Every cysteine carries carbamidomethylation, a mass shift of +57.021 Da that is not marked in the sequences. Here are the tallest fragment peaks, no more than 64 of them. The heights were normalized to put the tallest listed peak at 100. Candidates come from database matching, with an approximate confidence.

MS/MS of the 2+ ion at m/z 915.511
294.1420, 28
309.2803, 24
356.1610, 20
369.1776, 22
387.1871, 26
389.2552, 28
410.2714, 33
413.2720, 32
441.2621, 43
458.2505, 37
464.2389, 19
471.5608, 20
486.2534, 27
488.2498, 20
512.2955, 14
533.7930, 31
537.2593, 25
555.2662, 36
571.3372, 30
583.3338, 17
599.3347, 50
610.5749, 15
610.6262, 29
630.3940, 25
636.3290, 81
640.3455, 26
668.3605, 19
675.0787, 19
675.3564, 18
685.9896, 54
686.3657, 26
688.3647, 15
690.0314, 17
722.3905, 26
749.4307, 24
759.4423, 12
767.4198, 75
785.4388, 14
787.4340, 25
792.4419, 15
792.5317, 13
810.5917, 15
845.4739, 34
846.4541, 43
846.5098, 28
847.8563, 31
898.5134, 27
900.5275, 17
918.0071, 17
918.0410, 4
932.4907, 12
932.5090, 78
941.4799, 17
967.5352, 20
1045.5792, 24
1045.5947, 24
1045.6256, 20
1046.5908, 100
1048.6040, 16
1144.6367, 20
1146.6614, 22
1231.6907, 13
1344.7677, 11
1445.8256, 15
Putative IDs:
  IDASVLSVISSQIQTIR (99%)
Elemental formula: C79H140N22O27
Calculated mass: 1829.0258 Da
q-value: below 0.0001
Measured neutral mass: 1829.007 Da
Explained peaks: [(932.51, "y(8)"), (767.42, "b(8)-18"), (599.33, "b(6)"), (458.25, "y(8)-17^2"), (845.47, "y(7)"), (413.27, "int(LSVI)"), (571.34, "a(6)"), (389.26, "y(3)"), (486.25, "b(5)"), (898.51, "b(9)"), (387.19, "b(4)"), (686.37, "b(7)"), (630.39, "y(5)"), (1045.59, "y(9)"), (369.18, "b(4)-18"), (967.54, "b(10)-18"), (668.36, "b(7)-18"), (792.44, "y(15)-18^2"), (785.44, "b(8)"), (1231.69, "y(11)"), (1344.77, "y(12)")]

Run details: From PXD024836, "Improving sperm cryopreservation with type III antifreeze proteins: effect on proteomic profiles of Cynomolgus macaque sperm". Conditions of this sample: organism: Macaca fascicularis; material: sperm. Protein digestion was performed with trypsin. MS used: timsTOF Pro.